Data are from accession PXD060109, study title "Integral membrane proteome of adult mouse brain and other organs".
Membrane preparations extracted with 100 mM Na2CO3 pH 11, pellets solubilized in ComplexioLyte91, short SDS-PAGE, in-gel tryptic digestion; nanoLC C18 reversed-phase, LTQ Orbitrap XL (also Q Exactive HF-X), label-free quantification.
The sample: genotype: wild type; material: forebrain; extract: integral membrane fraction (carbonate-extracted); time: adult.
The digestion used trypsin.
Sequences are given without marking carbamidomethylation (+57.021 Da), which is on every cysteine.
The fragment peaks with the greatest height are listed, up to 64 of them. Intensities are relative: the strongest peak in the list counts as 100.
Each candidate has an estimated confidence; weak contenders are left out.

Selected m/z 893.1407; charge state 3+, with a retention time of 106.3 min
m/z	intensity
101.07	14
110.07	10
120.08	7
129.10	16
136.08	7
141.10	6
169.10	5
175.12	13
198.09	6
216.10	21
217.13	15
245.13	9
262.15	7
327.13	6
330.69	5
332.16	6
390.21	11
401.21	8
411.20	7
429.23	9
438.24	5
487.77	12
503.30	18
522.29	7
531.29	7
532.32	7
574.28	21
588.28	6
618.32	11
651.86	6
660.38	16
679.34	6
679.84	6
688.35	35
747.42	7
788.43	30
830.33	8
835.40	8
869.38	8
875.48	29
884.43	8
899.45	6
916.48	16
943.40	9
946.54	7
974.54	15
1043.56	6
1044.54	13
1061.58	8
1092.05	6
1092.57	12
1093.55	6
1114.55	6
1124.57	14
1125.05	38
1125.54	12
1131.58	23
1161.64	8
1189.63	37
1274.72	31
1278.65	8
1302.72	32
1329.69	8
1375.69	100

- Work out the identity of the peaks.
  1375.69: y12 | 1189.63: b10 | 688.35: y12++ | 1302.72: b11 | 1274.72: a11 | 788.43: y7 | 875.48: b7 | 1131.58: y10 | 216.10: int QS | 503.30: y4 | 916.48: y8 | 660.38: b5 | 974.54: b8 | 101.07: immonium Q | 1044.54: y9 | 175.12: y1 | 487.77: b8++ | 390.21: y3 | 618.32: y5 | 245.13: y2-NH3 | 429.23: b7-H2O++ | 1161.64: a10 | 1061.58: b9 | 1278.65: y11 | 532.32: b4 | 120.08: b2-NH3++ | 262.15: y2 | 522.29: b9-H2O++ | 136.08: immonium Y | 531.29: b9++ | 747.42: b6 | 946.54: a8 | 1043.56: b9-H2O | 332.16: int PFS | 198.09: int QS-H2O | 1114.55: y10-NH3 | 679.84: y12-NH3++ | 899.45: y8-NH3 | 588.28: int PFSQQ | 679.34: y12-H2O++ | 651.86: b11++ | 438.24: b7++ | 330.69: b5++

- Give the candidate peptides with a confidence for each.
  RVYLQSQVSQIPFSQQGLDIQSR
Estimated probability: 0.99

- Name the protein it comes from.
  Sprouty-related, EVH1 domain-containing protein 1 (Spred1, Q924S8), residues 186 to 208.

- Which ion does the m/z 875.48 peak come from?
  m/z 875.48 is labelled b7, which refers to the first 7 residues (RVYLQSQ), charge 1+.

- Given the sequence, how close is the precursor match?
  Calc. m/z 893.1401, error +0.7 ppm.